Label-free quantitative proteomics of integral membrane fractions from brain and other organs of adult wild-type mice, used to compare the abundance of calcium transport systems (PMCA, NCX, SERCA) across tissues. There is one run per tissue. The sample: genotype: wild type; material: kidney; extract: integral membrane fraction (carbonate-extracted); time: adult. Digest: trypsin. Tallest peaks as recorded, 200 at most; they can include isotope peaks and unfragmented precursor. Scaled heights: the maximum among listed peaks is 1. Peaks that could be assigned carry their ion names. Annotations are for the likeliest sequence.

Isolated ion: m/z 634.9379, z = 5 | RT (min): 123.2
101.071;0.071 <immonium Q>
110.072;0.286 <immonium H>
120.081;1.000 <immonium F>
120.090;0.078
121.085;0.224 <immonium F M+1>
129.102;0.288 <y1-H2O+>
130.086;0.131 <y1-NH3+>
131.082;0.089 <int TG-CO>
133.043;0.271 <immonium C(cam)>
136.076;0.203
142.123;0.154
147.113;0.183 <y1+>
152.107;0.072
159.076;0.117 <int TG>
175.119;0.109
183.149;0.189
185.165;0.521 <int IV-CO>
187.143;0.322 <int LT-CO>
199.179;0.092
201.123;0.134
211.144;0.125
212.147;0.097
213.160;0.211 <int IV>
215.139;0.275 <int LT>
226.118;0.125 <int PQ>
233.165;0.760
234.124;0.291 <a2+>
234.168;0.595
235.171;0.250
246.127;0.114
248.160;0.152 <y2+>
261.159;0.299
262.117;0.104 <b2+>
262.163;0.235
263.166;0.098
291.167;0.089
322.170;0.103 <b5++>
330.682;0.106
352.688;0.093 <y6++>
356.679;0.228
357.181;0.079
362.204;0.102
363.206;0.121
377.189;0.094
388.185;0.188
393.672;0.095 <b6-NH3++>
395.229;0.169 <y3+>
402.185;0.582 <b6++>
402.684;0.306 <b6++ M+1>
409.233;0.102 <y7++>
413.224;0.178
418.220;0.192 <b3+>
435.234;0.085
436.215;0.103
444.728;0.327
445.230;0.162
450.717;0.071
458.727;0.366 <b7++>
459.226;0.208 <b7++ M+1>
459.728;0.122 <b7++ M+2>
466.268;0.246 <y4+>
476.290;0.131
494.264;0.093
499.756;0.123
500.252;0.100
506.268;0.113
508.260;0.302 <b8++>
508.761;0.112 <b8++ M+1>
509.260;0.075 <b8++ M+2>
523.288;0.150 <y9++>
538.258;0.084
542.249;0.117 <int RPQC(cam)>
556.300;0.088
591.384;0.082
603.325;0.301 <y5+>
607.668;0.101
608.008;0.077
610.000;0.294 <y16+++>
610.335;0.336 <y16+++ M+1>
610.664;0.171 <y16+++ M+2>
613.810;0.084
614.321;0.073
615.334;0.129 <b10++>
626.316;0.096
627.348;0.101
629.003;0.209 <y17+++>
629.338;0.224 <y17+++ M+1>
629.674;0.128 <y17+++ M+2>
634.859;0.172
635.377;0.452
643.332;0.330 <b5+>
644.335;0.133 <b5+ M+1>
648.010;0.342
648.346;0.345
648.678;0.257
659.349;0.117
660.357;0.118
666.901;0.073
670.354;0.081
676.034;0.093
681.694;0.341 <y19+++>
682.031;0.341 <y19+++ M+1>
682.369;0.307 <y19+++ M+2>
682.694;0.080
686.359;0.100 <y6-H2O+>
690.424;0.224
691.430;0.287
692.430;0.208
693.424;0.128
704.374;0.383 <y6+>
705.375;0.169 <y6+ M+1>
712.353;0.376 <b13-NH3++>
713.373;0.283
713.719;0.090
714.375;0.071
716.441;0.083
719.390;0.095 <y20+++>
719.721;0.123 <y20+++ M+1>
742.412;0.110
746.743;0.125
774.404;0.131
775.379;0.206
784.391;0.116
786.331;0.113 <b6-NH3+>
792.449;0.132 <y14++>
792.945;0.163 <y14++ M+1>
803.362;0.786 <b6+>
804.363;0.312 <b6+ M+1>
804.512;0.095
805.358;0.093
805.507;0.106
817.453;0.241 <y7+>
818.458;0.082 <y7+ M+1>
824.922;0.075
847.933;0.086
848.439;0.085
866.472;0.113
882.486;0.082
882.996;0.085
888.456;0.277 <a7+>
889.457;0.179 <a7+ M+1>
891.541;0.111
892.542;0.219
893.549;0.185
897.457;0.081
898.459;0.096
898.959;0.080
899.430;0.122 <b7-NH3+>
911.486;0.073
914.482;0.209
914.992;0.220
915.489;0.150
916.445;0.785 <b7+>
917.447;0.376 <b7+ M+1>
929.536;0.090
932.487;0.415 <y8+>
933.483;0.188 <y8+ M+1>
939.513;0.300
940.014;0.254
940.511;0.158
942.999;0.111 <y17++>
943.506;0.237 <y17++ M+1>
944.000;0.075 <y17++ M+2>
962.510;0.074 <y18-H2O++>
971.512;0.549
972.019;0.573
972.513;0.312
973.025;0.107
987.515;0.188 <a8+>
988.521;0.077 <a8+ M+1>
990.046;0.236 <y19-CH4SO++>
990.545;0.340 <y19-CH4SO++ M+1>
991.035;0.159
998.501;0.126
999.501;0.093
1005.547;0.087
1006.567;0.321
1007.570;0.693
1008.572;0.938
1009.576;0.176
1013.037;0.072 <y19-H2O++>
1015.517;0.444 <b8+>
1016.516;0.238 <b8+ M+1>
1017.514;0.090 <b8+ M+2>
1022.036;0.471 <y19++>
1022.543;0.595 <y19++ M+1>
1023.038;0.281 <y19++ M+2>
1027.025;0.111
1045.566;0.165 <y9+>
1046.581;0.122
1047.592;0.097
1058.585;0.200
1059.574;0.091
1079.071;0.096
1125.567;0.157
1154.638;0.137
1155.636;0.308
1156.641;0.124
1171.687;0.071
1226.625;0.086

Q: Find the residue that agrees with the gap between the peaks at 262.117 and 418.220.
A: The gap is 156.103, which matches arginine (R), residue mass 156.101.

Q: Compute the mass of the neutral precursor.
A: Taking the proton mass 1.00728 off the m/z and then multiplying by 5 gives 3169.653 Da.

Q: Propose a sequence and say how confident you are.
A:
1. NFRPQC(cam)IVLTGGPM(ox)TRPALLDITHAFTK (very strong)